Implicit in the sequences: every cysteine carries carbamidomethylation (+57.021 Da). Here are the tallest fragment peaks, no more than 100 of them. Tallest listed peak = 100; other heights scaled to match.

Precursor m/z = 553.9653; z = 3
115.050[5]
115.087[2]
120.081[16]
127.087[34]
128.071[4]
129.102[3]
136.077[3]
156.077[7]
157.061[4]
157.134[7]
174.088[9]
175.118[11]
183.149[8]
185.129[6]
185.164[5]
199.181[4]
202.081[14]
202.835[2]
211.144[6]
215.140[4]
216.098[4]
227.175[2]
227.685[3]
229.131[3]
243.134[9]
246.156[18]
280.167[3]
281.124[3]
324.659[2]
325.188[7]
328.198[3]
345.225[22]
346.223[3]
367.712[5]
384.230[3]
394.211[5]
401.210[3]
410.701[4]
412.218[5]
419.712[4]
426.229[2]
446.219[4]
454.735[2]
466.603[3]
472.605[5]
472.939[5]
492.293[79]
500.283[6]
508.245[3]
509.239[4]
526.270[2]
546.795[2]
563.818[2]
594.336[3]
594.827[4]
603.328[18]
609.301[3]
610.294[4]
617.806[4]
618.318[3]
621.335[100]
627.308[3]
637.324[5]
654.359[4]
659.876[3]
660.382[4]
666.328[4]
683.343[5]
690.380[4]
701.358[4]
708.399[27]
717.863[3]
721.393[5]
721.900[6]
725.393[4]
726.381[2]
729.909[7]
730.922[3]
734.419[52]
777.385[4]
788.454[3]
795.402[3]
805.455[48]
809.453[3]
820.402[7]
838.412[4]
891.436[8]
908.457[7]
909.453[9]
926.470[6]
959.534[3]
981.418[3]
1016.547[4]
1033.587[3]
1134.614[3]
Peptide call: GGSPLNTGK(+43.01)ALEFVAR
How sure: 0.90
Modifications: carbamylation on K9
Chemical formula: C72H118N22O23
Calculated mass: 1658.8740 Da
Intensity explained: 70%
From protein: Collagen alpha-3(VI) chain (COL6A3, P12111)
Precursor neutral mass: 1658.874 Da
Marked peaks:
| m/z | ion |
|---|---|
| 115.050 | b2 |
| 120.081 | imm. F |
| 157.134 | AL-CO internal |
| 174.088 | a3 |
| 175.118 | y1 |
| 183.149 | PL-CO internal |
| 185.129 | AL internal |
| 202.081 | b3 |
| 211.144 | PL internal |
| 215.140 | LE-CO internal |
| 216.098 | NT internal |
| 229.131 | y2-NH3 |
| 243.134 | LE internal |
| 246.156 | y2 |
| 281.124 | b4-H2O |
| 325.188 | PLN internal |
| 328.198 | y3-NH3 |
| 345.225 | y3 |
| 367.712 | y6++ |
| 394.211 | b5-H2O |
| 412.218 | b5 |
| 419.712 | b9-NH3++ |
| 454.735 | b10-H2O++ |
| 492.293 | y4 |
| 508.245 | b6-H2O |
| 509.239 | b6-NH3 |
| 603.328 | y5-H2O |
| 609.301 | b7-H2O |
| 621.335 | y5 |
| 627.308 | b7 |
| 654.359 | PLNTGK(+43.01) internal |
| 666.328 | b8-H2O |
| 721.393 | y13-NH3++ |
| 721.900 | y13-NH3++ M+1 |
| 729.909 | y13++ |
| 734.419 | y6 |
| 805.455 | y7 |
| 838.412 | b9-NH3 |
| 908.457 | b10-H2O |
| 909.453 | b10-NH3 |
| 926.470 | b10 |
| 959.534 | y8-NH3 |
| 1016.547 | y9-NH3 |
| 1033.587 | y9 |
| 1134.614 | y10 |

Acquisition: This sample is of Homo sapiens origin. Experimental condition: material: colon biopsy tissue; clinical group: severe ulcerative colitis; treatment: none (no infliximab history). Enzyme used for proteolysis: trypsin. MS instrument: Orbitrap Exploris 480 | fragmentation: HCD.